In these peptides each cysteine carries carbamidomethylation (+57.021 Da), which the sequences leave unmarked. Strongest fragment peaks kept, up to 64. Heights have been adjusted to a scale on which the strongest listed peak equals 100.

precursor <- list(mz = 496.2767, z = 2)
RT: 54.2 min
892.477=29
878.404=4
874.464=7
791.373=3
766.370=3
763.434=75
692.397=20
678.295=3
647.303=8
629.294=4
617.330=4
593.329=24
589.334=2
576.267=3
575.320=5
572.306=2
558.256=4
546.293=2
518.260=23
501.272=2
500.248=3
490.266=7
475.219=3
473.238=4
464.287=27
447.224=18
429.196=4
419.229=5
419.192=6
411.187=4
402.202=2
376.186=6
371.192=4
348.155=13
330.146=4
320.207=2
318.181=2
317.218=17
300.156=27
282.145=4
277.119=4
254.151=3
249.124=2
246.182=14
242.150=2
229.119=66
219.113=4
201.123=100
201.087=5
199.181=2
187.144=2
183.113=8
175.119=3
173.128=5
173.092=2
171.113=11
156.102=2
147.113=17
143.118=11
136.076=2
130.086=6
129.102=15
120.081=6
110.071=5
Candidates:
#1 VEAVEFAVK | very high
Mods: none; Elemental formula: C46H74N10O14; Monoisotopic mass: 990.5386 Da; Share of listed intensity explained: 79%; Bond coverage: 8 of 8; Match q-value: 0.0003; Taxon: Dehalobacter restrictus; Observed mass: 990.539 Da; Residues whose order the peaks leave open: none
Ion assignments: 120.08 -> F immonium; 129.10 -> y1-18; 130.09 -> y1-17; 143.12 -> internal-AV-28; 147.11 -> y1; 171.11 -> internal-AV; 173.09 -> internal-EA-28; 201.09 -> internal-EA; 201.12 -> a2; 219.11 -> internal-FA; 229.12 -> b2; 246.18 -> y2; 249.12 -> internal-EF-28; 277.12 -> internal-EF; 282.15 -> b3-18; 300.16 -> b3; 317.22 -> y3; 318.18 -> internal-FAV; 330.15 -> internal-EFA-18; 348.16 -> internal-EFA; 376.19 -> internal-VEF; 429.20 -> internal-EAVE; 447.22 -> internal-AVEF; 464.29 -> y4; 575.32 -> y5-18; 593.33 -> y5; 692.40 -> y6; 763.43 -> y7; 874.46 -> y8-18; 892.48 -> y8

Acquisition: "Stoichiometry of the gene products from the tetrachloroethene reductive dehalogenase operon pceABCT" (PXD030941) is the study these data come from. Taxon: Dehalobacter restrictus. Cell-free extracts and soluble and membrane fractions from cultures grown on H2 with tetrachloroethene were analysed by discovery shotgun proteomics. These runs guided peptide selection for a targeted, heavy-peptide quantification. Protein cleavage by trypsin. MS/MS on Orbitrap Exploris 480, fragmentation by HCD.